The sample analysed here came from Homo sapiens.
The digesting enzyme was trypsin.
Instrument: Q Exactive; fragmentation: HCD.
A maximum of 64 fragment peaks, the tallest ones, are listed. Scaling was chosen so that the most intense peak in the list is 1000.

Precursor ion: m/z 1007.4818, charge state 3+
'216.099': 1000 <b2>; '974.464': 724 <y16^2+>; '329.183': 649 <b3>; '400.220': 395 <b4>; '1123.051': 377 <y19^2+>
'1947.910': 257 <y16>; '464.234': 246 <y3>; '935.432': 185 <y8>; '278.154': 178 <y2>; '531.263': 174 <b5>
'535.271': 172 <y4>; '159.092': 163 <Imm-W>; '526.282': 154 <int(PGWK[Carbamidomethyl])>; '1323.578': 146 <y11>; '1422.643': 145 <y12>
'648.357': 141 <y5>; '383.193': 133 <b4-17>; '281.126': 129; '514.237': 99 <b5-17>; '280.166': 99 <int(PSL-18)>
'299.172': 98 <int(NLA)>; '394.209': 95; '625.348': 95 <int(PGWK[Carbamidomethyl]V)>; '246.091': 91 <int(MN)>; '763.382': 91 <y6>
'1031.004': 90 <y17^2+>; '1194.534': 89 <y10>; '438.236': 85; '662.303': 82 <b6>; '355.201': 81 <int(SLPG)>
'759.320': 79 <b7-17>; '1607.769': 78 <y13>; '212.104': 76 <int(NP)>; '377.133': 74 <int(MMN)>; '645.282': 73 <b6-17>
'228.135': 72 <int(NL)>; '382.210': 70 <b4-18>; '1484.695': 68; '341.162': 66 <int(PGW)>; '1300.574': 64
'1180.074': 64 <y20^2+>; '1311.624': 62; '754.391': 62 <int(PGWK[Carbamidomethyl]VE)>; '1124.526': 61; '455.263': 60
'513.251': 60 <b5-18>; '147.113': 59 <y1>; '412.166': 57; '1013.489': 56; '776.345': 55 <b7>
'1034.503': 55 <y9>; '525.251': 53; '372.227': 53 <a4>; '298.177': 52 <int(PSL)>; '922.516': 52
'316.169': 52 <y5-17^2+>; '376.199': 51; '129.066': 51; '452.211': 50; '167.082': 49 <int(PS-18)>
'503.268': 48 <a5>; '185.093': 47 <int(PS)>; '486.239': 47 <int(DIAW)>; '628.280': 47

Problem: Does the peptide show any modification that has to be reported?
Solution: Yes, it is modified: carbamidomethylation on K14 and carbamidomethylation on C17.

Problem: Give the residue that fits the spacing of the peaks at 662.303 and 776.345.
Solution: Delta = 114.042; match: asparagine (N) (residue mass 114.043).

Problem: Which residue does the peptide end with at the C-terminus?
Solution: K, lysine.

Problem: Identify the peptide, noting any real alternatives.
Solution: TNLAMMNPSLPGWK[Carbamidomethyl]VEC[Carbamidomethyl]VGDDIAWMK, probability 0.90

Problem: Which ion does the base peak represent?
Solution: The peak at m/z 216.099 is the ion b2, which here means the first 2 residues (TN), charge 1+.

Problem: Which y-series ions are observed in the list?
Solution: y1, y2, y3, y4, y5, y6, y8, y9, y10, y11, y12, y13, y16, y17, y19 and y20.